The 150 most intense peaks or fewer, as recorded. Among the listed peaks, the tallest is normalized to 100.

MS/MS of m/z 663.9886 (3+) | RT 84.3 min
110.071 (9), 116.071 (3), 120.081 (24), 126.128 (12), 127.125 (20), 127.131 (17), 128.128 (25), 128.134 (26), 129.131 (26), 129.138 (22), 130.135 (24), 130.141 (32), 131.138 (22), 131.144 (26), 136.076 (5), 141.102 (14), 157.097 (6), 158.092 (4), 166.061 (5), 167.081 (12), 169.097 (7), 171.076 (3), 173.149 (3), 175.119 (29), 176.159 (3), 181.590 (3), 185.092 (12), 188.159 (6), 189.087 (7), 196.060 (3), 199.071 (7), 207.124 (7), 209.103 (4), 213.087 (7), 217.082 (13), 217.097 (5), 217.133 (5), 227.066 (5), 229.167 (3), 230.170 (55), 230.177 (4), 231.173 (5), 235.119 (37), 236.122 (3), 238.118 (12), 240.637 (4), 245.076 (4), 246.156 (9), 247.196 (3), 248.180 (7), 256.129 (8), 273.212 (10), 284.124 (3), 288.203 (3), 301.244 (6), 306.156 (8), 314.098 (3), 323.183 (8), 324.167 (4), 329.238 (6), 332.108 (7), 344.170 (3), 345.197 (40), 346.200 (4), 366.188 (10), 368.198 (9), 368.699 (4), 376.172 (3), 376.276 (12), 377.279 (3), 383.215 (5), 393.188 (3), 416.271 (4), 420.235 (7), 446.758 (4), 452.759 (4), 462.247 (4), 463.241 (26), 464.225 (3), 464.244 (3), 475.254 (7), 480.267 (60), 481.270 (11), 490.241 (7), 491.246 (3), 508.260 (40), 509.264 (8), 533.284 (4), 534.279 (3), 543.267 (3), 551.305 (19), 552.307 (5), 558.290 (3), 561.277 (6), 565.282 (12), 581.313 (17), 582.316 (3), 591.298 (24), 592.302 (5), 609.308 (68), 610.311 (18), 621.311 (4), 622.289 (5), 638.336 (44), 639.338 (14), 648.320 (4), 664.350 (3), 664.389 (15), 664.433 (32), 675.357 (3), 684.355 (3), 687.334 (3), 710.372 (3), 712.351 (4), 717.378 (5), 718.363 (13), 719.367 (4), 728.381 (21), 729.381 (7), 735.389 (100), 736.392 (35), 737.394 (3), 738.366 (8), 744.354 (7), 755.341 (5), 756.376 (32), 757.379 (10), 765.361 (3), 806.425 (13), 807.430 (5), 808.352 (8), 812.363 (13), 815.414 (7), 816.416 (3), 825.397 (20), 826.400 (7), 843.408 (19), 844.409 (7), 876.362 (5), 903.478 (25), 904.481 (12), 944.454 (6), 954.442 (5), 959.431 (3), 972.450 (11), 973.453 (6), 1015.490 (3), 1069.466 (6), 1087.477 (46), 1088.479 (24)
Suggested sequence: [+229.1629]-DYTFSEDPAPSAPHAR - 99%
PTMs: a TMT 6/10/11-plex tag on the N-terminus | Calculated mass: 1988.9431 Da | Bonds covered: 15 of 15 | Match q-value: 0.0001 | Measured neutral mass: 1988.944 Da | Residues whose order the peaks leave open: none
Peak identities:
m/z 175.119: y_1 +R
m/z 246.156: y_2 +A
m/z 383.215: y_3 +H
m/z 480.267: y_4 +P
m/z 240.637: y_4++
m/z 551.305: y_5 +A
m/z 638.336: y_6 +S
m/z 735.389: y_7 +P
m/z 368.198: y_7++
m/z 806.425: y_8 +A
m/z 903.478: y_9 +P
m/z 345.197: b_1 +[+229.1629]-D
m/z 508.260: b_2 +Y
m/z 609.308: b_3 +T
m/z 756.376: b_4 +F
m/z 843.408: b_5 +S
m/z 972.450: b_6 +E
m/z 1087.477: b_7 +D
m/z 158.092: y_1-NH3
m/z 366.188: y_3-NH3
m/z 463.241: y_4-NH3
m/z 534.279: y_5-NH3
m/z 621.311: y_6-NH3
m/z 717.378: y_7-H2O
m/z 718.363: y_7-NH3
m/z 591.298: b_3-H2O
m/z 738.366: b_4-H2O
m/z 825.397: b_5-H2O
m/z 954.442: b_6-H2O
m/z 1069.466: b_7-H2O
m/z 581.313: a_3
m/z 728.381: a_4
m/z 815.414: a_5
m/z 944.454: a_6
m/z 141.102: internal PA-CO
m/z 157.097: internal PS-CO
m/z 167.081: internal PS-H2O
m/z 169.097: internal PA
m/z 185.092: internal PS
m/z 189.087: internal SE-CO
m/z 199.071: internal SE-H2O
m/z 207.124: internal PH-CO
m/z 209.103: internal HA
m/z 213.087: internal DP
m/z 217.082: internal SE
m/z 227.066: internal ED-H2O
m/z 235.119: internal PH
m/z 238.118: internal APS-H2O
m/z 245.076: internal ED
m/z 256.129: internal APS
m/z 284.124: internal DPA
m/z 306.156: internal APH
m/z 314.098: internal SED-H2O
m/z 332.108: internal SED
m/z 393.188: internal SAPH
m/z 490.241: internal PSAPH
m/z 561.277: internal PSAPHA
m/z 110.071: immonium H
m/z 120.081: immonium F
m/z 136.076: immonium Y
m/z 230.170: whole tag
m/z 126.128: reporter ion
m/z 127.125: reporter ion
m/z 127.131: reporter ion
m/z 128.128: reporter ion
m/z 128.134: reporter ion
m/z 129.131: reporter ion
m/z 129.138: reporter ion
m/z 130.135: reporter ion
m/z 130.141: reporter ion
m/z 131.138: reporter ion
m/z 131.144: reporter ion
m/z 231.173: whole tag M+1
m/z 236.122: internal PH M+1
m/z 346.200: b_1 M+1
m/z 368.699: y_7++ M+1
m/z 464.244: y_4-NH3 M+1
m/z 481.270: y_4 M+1
m/z 491.246: internal PSAPH M+1
m/z 509.264: b_2 M+1
m/z 552.307: y_5 M+1
m/z 582.316: a_3 M+1
m/z 592.302: b_3-H2O M+1
m/z 610.311: b_3 M+1
m/z 639.338: y_6 M+1
m/z 719.367: y_7-NH3 M+1
m/z 729.381: a_4 M+1
m/z 736.392: y_7 M+1
m/z 737.394: y_7 M+2
m/z 757.379: b_4 M+1
m/z 807.430: y_8 M+1
m/z 816.416: a_5 M+1
m/z 826.400: b_5-H2O M+1
m/z 844.409: b_5 M+1
m/z 904.481: y_9 M+1
m/z 973.453: b_6 M+1
m/z 1088.479: b_7 M+1

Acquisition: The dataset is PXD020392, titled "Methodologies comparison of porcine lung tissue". Origin (species): Sus scrofa domesticus. Experimental condition: material: lung tissue; tmt mix: control and hydrogen sulfide inhalation lung samples; fraction: fraction 4. Proteins were cut into peptides with trypsin. Fragmentation was carried out by HCD, with Orbitrap Fusion Lumos as the instrument.